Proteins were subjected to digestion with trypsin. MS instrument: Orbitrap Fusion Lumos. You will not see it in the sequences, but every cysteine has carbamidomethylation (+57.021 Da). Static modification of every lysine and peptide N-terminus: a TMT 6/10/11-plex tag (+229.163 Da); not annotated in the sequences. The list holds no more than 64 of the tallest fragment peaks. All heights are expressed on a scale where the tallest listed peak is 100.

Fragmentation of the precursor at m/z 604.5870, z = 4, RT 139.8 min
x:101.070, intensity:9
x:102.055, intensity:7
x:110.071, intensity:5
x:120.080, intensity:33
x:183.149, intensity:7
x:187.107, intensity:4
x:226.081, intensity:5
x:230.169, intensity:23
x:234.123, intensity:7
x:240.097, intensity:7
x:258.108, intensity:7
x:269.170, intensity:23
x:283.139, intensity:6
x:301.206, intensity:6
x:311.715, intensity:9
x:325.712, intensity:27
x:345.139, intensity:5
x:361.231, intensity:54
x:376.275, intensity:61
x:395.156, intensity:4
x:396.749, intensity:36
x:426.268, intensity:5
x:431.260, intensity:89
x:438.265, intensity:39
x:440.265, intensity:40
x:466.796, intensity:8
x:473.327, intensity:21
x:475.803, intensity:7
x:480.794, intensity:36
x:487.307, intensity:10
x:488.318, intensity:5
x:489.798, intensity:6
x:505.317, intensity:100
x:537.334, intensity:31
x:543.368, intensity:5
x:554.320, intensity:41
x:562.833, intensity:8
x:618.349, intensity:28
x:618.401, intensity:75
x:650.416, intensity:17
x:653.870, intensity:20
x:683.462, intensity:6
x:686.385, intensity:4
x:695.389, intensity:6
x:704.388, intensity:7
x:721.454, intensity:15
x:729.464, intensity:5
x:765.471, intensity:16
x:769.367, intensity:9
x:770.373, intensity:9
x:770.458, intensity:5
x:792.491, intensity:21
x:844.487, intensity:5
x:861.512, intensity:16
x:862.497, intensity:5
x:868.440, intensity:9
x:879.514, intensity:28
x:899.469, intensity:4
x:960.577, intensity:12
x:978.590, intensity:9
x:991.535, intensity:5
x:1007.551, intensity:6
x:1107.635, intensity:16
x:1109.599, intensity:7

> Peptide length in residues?
Residues: 18.

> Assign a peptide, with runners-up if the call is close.
AHVLAASVEQATENFLEK, probability 95%

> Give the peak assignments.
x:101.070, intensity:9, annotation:Imm-Q
x:102.055, intensity:7, annotation:Imm-E
x:110.071, intensity:5, annotation:Imm-H
x:120.080, intensity:33, annotation:Imm-F
x:183.149, intensity:7, annotation:?
x:187.107, intensity:4, annotation:int(SV)
x:226.081, intensity:5, annotation:?
x:230.169, intensity:23, annotation:intact tag
x:234.123, intensity:7, annotation:?
x:240.097, intensity:7, annotation:int(EQ-H2O)
x:258.108, intensity:7, annotation:int(EQ)
x:269.170, intensity:23, annotation:b3++
x:283.139, intensity:6, annotation:?
x:301.206, intensity:6, annotation:b1
x:311.715, intensity:9, annotation:?
x:325.712, intensity:27, annotation:b4++
x:345.139, intensity:5, annotation:int(TEN)
x:361.231, intensity:54, annotation:b5++
x:376.275, intensity:61, annotation:y1
x:395.156, intensity:4, annotation:?
x:396.749, intensity:36, annotation:b6++
x:426.268, intensity:5, annotation:?
x:431.260, intensity:89, annotation:b7-H2O++
x:438.265, intensity:39, annotation:b2
x:440.265, intensity:40, annotation:b7++
x:466.796, intensity:8, annotation:?
x:473.327, intensity:21, annotation:?
x:475.803, intensity:7, annotation:?
x:480.794, intensity:36, annotation:b8-H2O++
x:487.307, intensity:10, annotation:y2-H2O
x:488.318, intensity:5, annotation:?
x:489.798, intensity:6, annotation:b8++
x:505.317, intensity:100, annotation:y2
x:537.334, intensity:31, annotation:b3
x:543.368, intensity:5, annotation:?
x:554.320, intensity:41, annotation:b9++
x:562.833, intensity:8, annotation:?
x:618.349, intensity:28, annotation:b10++
x:618.401, intensity:75, annotation:y3
x:650.416, intensity:17, annotation:b4
x:653.870, intensity:20, annotation:b11++
x:683.462, intensity:6, annotation:?
x:686.385, intensity:4, annotation:?
x:695.389, intensity:6, annotation:b12-H2O++
x:704.388, intensity:7, annotation:b12++
x:721.454, intensity:15, annotation:b5
x:729.464, intensity:5, annotation:?
x:765.471, intensity:16, annotation:y4
x:769.367, intensity:9, annotation:?
x:770.373, intensity:9, annotation:?
x:770.458, intensity:5, annotation:?
x:792.491, intensity:21, annotation:b6
x:844.487, intensity:5, annotation:?
x:861.512, intensity:16, annotation:b7-H2O
x:862.497, intensity:5, annotation:?
x:868.440, intensity:9, annotation:?
x:879.514, intensity:28, annotation:?
x:899.469, intensity:4, annotation:b15++
x:960.577, intensity:12, annotation:b8-H2O
x:978.590, intensity:9, annotation:b8
x:991.535, intensity:5, annotation:y6-NH3
x:1007.551, intensity:6, annotation:?
x:1107.635, intensity:16, annotation:b9
x:1109.599, intensity:7, annotation:y7

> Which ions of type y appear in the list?
y1, y2, y3, y4 and y7.

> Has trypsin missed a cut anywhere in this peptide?
There are none.

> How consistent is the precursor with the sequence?
Calc. m/z 604.5876, error -0.9 ppm.

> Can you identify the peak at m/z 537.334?
Assignment for m/z 537.334: b3, i.e. the first 3 residues (AHV), charge 1+.